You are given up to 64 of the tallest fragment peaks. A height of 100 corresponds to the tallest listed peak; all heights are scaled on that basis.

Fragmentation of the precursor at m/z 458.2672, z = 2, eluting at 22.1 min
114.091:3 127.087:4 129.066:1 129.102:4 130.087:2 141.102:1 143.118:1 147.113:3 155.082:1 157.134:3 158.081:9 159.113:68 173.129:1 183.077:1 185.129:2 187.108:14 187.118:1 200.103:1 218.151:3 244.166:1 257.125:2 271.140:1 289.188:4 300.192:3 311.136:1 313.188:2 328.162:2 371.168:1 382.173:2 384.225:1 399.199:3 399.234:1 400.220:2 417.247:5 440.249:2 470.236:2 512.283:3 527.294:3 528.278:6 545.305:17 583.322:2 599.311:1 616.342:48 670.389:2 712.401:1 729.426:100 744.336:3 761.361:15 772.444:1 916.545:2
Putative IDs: {"SVLAQQAAK": 0.99}
Modified residues: none
Calculated monoisotopic mass: 914.5185 Da
Matched intensity: 82%
Organism: Homo sapiens
Assigned peaks: y1 147.113, y2 218.151, y3 289.188, y4 417.247, y5 545.305, y6 616.342, y7 729.426, b2 187.108, b3 300.192, y1-H2O 129.102, y1-NH3 130.087, y4-H2O 399.234, y4-NH3 400.220, y5-NH3 528.278, y6-NH3 599.311, y7-NH3 712.401, a2 159.113, int(LA-CO) 157.134, int(LA) 185.129, int(AQ) 200.103, int(QQ) 257.125, int(QAA) 271.140, int(LAQ) 313.188, int(AQQ) 328.162, int(AQQA) 399.199

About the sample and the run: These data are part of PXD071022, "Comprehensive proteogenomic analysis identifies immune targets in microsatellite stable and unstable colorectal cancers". Biological source: Homo sapiens. Sample conditions: material: primary tumor tissue (colon); clinical group: gastrointestinal stromal tumor; extract: HLA class I peptides (W6/32 immunoprecipitation). Protease digestion: not performed. MS/MS acquired on Orbitrap Ascend.